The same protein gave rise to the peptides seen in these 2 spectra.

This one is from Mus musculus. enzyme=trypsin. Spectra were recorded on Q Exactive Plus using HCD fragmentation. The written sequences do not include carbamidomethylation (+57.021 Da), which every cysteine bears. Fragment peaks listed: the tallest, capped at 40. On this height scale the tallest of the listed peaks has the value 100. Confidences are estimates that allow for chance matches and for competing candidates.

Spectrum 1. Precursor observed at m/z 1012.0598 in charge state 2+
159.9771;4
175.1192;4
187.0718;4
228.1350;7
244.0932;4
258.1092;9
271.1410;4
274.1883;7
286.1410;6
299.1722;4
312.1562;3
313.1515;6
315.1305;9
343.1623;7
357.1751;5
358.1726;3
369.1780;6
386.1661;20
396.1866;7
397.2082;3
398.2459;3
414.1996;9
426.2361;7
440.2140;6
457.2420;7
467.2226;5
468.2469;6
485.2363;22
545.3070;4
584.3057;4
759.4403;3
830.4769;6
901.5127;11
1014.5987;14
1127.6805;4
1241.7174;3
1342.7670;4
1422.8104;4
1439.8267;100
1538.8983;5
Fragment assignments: 175.1192 [y1], 274.1883 [y2], 545.3070 [y5], 759.4403 [y6], 830.4769 [y7], 901.5127 [y8], 1014.5987 [y9], 1127.6805 [y10], 1241.7174 [y11], 1342.7670 [y12], 1439.8267 [y13], 1538.8983 [y14], 228.1350 [b3], 343.1623 [b4], 414.1996 [b5], 485.2363 [b6], 584.3057 [b7], 457.2420 [y4-NH3], 1422.8104 [y13-NH3], 396.1866 [b5-H2O], 467.2226 [b6-H2O], 187.0718 [int. DA], 258.1092 [int. DAA], 286.1410 [int. AVD], 313.1515 [int. PTN], 357.1751 [int. AVDA], 426.2361 [int. PTNI]
Candidate: GAVDAAVPTNIIAAK[hydroxyisobutyryl]AAEVR
ID confidence: probable

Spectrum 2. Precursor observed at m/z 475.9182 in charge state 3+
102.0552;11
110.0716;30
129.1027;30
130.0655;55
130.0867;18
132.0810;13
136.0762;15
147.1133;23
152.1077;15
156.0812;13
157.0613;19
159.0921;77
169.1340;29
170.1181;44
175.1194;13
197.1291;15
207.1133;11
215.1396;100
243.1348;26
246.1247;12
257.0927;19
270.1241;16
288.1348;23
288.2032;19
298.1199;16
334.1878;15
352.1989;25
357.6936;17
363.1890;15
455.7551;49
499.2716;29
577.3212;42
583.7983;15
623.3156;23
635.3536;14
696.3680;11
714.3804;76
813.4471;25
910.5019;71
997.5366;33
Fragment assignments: 147.1133 [y1], 363.1890 [y3], 577.3212 [y4], 714.3804 [y5], 357.6936 [y5²⁺], 813.4471 [y6], 910.5019 [y7], 455.7551 [y7²⁺], 997.5366 [y8], 499.2716 [y8²⁺], 243.1348 [b2], 129.1027 [y1-H2O], 130.0867 [y1-NH3], 696.3680 [y5-H2O], 583.7983 [y9-NH3²⁺], 215.1396 [a2], 169.1340 [int. PV-CO], 197.1291 [int. PV], 334.1878 [int. PVH], 352.1989 [int. HK[hydroxyisobutyryl]], 635.3536 [int. PVHK[hydroxyisobutyryl]S], 102.0552 [E immonium], 110.0716 [H immonium], 159.0921 [W immonium]
Candidate: LEWSPVHK[hydroxyisobutyryl]SEK
ID confidence: probable

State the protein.
V-type proton ATPase subunit H (Atp6v1h, Q8BVE3).

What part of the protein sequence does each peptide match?
GAVDAAVPTNIIAAKAAEVR (8-27), LEWSPVHKSEK (364-374).

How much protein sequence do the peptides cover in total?
Of 483 residues, they cover 31 (6%).